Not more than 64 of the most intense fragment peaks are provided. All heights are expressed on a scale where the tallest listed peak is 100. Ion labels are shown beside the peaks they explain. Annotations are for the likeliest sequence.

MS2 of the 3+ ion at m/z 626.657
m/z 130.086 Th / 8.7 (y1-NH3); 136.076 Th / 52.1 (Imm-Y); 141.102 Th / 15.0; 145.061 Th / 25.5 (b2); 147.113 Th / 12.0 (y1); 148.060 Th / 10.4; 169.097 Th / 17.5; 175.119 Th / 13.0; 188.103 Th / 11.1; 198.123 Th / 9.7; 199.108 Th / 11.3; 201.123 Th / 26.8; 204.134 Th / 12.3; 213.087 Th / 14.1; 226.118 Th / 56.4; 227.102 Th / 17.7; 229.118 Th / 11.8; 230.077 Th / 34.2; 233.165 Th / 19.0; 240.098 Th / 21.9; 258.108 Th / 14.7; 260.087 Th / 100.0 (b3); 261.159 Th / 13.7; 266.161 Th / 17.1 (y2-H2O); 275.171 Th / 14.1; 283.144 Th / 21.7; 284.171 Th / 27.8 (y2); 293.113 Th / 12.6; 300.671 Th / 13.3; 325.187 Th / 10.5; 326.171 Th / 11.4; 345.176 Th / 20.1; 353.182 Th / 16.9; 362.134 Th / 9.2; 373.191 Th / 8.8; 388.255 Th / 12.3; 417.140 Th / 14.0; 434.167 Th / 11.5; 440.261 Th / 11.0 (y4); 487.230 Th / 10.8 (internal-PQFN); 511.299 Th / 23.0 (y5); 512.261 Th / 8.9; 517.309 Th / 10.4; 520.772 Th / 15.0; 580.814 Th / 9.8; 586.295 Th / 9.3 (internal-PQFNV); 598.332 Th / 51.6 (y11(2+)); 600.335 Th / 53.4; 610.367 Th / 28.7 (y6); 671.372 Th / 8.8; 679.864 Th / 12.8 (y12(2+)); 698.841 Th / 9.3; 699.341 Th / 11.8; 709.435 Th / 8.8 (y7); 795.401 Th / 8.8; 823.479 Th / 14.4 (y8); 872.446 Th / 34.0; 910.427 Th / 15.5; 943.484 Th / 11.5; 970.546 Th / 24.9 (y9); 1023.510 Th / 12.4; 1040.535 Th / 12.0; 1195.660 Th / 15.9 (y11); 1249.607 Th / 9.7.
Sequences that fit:
- SGDIFYPQFNVVAGVHK	99%
Modified residues: none
Molecular formula: C88H128N22O24
Share of listed intensity explained: 38%
Bonds covered: 12 of 16
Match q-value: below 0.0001
Organism: Aliivibrio salmonicida
Precursor neutral mass: 1876.949 Da
Residues whose order the peaks leave open: S1-G2, I4-F5, P7-Q8, G14-V15
Further peaks fit a co-eluting peptide: EQIIFPEIDYDKVDR (3+, m/z 627.32): y1 175.119, b2 258.108, y4 517.309, y6 795.401, y7 910.427, y8 1023.510, y10 1249.607

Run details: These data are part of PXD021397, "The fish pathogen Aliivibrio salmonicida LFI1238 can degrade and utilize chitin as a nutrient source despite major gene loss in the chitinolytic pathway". Organism: Aliivibrio salmonicida LFI1238. Cultures in minimal medium with 1% beta-chitin harvested at mid-exponential phase; supernatant, pellet and chitin-bound fractions; BugBuster lysis, TCA precipitation, short SDS-gel cleanup, in-gel trypsin digestion, C18 ZipTip; label-free LC-MS/MS on Q Exactive. Sample conditions: strain: LFI1238; medium: minimal medium with 1% beta-chitin as sole carbon source; time: mid-exponential phase. Digestion protease: trypsin. Fragmentation by HCD; spectra measured on Q Exactive.